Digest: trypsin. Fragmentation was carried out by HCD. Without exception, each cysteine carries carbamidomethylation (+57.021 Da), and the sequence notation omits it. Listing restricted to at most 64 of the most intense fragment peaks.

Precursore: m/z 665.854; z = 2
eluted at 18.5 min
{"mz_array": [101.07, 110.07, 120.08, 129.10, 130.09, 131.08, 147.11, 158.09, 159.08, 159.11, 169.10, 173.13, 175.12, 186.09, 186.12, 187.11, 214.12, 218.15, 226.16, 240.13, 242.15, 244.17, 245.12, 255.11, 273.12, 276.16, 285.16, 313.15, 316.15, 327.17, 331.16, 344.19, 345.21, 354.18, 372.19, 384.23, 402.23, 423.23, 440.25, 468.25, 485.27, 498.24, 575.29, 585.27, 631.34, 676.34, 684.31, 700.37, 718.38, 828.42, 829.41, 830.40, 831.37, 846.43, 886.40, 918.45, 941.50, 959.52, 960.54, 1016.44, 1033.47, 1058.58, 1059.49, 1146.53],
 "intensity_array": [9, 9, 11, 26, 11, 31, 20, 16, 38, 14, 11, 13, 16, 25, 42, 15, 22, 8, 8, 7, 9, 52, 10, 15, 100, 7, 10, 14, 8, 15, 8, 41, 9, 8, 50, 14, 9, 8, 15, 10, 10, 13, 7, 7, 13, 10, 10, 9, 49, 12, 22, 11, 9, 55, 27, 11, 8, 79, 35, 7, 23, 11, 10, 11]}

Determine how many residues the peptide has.
13 amino acid residues.

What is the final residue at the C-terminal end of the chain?
The residue is lysine (K).

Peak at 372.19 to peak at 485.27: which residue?
Delta = 113.08; match: leucine or isoleucine (L/I) (residue mass 113.08).

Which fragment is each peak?
| m/z | ion |
|---|---|
| 147.11 | y1 |
| 244.17 | y2 |
| 345.21 | y3 |
| 402.23 | y4 |
| 631.34 | y6 |
| 718.38 | y7 |
| 846.43 | y8 |
| 959.52 | y9 |
| 1058.58 | y10 |
| 159.08 | b2 |
| 273.12 | b3 |
| 372.19 | b4 |
| 485.27 | b5 |
| 700.37 | b7 |
| 129.10 | y1-H2O |
| 130.09 | y1-NH3 |
| 226.16 | y2-H2O |
| 384.23 | y4-H2O |
| 828.42 | y8-H2O |
| 829.41 | y8-NH3 |
| 941.50 | y9-H2O |
| 255.11 | b3-H2O |
| 354.18 | b4-H2O |
| 468.25 | b5-NH3 |
| 131.08 | a2 |
| 245.12 | a3 |
| 344.19 | a4 |
| 158.09 | AN-CO internal |
| 186.09 | AN internal |
| 186.12 | NV-CO internal |
| 214.12 | NV internal |
| 242.15 | LQ internal |
| 285.16 | ANV internal |
| 101.07 | immonium Q |

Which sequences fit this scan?
1. SANVLQSTQGTPK: 99%
Probable second peptide in the scan: VSIDNQTGSHFK [z=2] - b2 187.11, y5 575.29, y6 676.34, y8 918.45, y9 1033.47